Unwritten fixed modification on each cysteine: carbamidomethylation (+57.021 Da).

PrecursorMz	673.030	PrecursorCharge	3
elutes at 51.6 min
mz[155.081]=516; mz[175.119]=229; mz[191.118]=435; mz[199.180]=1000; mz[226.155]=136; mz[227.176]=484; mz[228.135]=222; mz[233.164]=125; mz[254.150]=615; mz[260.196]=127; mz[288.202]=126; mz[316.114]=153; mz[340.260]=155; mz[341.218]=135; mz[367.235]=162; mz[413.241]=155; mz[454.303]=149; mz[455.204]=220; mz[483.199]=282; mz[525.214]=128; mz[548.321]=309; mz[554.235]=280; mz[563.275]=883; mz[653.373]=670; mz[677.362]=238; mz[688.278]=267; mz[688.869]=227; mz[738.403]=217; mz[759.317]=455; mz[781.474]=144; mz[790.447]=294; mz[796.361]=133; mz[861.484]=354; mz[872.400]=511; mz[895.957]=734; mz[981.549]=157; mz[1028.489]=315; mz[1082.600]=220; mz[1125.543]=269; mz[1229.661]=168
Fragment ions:
- 175.119: y1
- 199.180: a2
- 227.176: b2
- 316.114: int GEE
- 413.241: b4
- 653.373: y6
- 688.869: y12++
- 738.403: y13++
- 781.474: y7
- 895.957: y16++
- 981.549: y9
- 1082.600: y10
- 1229.661: y11
Interpretation: LIGEEVFFTAEKPPNAVR
Confidence: 0.99
Other candidates: nothing close
PTMs: none
Monoisotopic mass: 2016.0680 Da
Intensity explained: 37%
Backbone bonds with an ion: 10 of 17
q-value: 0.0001
Apparently also in the isolation window: AFPGVLAYCMSK (2+, m/z 672.33): y4 525.214, y5 688.278, y6 759.317, y7 872.400, y9 1028.489, y10 1125.543

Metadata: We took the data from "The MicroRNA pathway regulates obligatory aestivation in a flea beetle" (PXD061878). Organism of origin: Psylliodes chrysocephalus. Sample details: material: whole body, adult females (pool of 4). Protease for the digest: trypsin. Recorded with HCD fragmentation (instrument: Q Exactive).